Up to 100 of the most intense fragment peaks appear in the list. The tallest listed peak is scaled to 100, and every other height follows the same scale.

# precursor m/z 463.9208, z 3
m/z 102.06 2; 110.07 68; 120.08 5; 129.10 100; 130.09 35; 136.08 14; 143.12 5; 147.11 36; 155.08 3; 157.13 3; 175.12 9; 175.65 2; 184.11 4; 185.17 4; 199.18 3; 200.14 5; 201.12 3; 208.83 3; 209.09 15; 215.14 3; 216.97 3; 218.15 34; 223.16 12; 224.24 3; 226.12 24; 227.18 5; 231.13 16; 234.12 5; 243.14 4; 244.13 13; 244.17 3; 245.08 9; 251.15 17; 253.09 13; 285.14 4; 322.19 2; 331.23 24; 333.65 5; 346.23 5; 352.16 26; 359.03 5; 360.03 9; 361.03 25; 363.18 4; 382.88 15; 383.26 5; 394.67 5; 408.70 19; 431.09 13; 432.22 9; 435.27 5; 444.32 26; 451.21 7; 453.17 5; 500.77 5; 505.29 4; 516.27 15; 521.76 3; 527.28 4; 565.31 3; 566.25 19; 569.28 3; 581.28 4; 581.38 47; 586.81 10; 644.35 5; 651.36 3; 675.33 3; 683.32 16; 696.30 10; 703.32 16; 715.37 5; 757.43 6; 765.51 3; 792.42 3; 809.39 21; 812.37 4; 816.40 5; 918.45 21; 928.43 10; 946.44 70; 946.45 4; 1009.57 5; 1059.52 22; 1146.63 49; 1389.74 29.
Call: DKHDEALHILAK
Chance of being right: 99%
Modifications: none | Calculated monoisotopic mass: 1388.7412 Da | Mass error: -0.5 ppm | Matched intensity: 68% | Cleavages seen: 9 of 11 | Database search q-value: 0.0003 | Protein: Major facilitator superfamily (MFS) profile domain-containing protein (SMACR_08038, A0A8S8ZRH2) | Protein positions: 232-243 | Precursor neutral mass: 1388.741 Da | Residues the ladder does not order: D1-K2, D4-E5
Matched peaks:
129.10  y1-H2O
946.44  b8
110.07  imm. H
1146.63  y10
581.38  y5
147.11  y1
130.09  y1-NH3
218.15  y2
1389.74  parent
444.32  y4
226.12  b2-H2O
331.23  y3
1059.52  b9
918.45  a8
809.39  b7
251.15  int LH
382.88  y10³⁺
244.13  b2
253.09  int HD
223.16  int LH-CO
696.30  b6
586.81  b10²⁺
928.43  b8-H2O
245.08  int DE
453.17  int HDEA
227.18  int IL
435.27  int ALHI
1009.57  y9
200.14  y2-H2O
383.26  y7²⁺
363.18  b3-H2O
505.29  y9²⁺
565.31  y10-NH3²⁺
201.12  y2-NH3
765.51  y7
199.18  int IL-CO
322.19  int ALH
102.06  imm. E

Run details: The specimen is from Sordaria macrospora. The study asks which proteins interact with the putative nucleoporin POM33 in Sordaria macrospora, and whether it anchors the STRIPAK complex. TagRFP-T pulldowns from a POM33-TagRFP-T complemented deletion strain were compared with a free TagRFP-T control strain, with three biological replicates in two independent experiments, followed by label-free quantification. Experimental condition: material: mycelium; medium: biomalt maize medium (BMM), liquid; time: 3 days growth; extract: anti-TagRFP-T pulldown, in-gel tryptic digest. Digestion: trypsin. Mass spectrometer used: Q Exactive HF. Fragment peaks have been charge-reduced to 1+ wherever their charge could be determined.